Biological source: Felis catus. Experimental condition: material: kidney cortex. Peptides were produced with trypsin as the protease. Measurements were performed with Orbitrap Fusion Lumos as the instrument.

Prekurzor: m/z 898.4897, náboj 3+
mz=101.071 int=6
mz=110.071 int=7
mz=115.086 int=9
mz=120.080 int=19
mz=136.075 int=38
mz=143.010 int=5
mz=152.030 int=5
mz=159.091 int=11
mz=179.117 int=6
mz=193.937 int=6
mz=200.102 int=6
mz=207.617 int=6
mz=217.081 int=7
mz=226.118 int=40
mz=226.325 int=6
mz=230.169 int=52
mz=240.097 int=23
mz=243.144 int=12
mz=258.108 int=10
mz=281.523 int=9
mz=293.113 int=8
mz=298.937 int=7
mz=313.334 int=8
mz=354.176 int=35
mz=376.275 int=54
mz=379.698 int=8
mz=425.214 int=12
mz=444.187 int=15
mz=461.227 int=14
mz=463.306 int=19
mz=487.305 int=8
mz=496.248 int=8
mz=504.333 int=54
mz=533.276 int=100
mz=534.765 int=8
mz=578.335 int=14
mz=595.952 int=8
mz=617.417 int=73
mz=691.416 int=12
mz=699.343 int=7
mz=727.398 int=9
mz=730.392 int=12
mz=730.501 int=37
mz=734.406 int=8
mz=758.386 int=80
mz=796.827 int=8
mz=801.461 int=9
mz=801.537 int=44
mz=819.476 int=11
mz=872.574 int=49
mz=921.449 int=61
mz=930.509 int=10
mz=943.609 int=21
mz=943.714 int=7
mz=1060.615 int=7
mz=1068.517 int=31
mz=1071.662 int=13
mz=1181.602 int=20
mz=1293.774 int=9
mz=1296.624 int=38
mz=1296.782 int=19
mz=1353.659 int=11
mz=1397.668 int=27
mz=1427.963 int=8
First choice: [TMT6plex]-STDPQYFLDTPQQAAAILQK[TMT6plex] (very high)
Modifications: a TMT 6/10/11-plex tag on the N-terminus and a TMT 6/10/11-plex tag on K20 | Formula: C116[13C]8H195N27[15N]2O37 | Precursor error: -0.2 ppm | Intensity explained: 74% | Cleavages seen: 15 of 19 | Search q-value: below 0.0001 | Species: Felis catus | Precursor neutral mass: 2692.447 Da
Annotation: 101.071 Q immonium | 120.080 F immonium | 136.075 Y immonium | 200.102 internal QA | 217.081 internal TD | 226.118 internal PQ | 230.169 whole tag | 354.176 internal PQQ | 376.275 y1 | 425.214 internal PQQA | 487.305 y2-NH3 | 496.248 internal PQQAA | 504.333 y2 | 533.276 b3 | 617.417 y3 | 730.392 a5 | 730.501 y4 | 758.386 b5 | 801.537 y5 | 872.574 y6 | 921.449 b6 | 943.609 y7 | 1068.517 b7 | 1071.662 y8 | 1181.602 b8 | 1296.624 b9 | 1296.782 y10 | 1397.668 b10